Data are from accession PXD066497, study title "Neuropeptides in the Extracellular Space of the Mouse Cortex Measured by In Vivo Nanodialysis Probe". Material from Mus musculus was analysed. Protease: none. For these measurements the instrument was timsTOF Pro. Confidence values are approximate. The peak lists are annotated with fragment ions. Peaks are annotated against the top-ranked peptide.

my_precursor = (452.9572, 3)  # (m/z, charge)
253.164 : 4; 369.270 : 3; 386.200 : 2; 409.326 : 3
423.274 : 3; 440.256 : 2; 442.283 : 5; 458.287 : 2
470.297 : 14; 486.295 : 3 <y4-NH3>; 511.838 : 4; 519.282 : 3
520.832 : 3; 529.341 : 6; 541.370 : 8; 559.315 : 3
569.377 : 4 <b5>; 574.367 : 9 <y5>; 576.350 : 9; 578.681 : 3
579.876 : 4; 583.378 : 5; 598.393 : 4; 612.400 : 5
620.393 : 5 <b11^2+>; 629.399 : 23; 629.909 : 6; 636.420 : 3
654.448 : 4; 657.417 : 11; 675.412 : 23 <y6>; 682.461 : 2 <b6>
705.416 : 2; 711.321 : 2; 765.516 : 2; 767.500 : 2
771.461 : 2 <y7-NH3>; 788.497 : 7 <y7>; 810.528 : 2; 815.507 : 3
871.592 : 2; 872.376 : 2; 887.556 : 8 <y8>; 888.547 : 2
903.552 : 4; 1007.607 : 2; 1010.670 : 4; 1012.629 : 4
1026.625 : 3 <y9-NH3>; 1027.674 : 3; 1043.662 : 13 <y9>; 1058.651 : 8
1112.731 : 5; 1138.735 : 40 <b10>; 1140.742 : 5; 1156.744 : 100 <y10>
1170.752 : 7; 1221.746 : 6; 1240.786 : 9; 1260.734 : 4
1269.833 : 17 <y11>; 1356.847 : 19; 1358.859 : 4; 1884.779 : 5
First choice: SIIRVLTARKTV, 0.99
PTMs: none; Formula: C60H113N19O16; Cleavages seen: 9 of 11; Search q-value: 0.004; Protein: Actin-related protein 2/3 complex subunit 5-like protein (Arpc5l, Q9D898); Precursor neutral mass: 1355.850 Da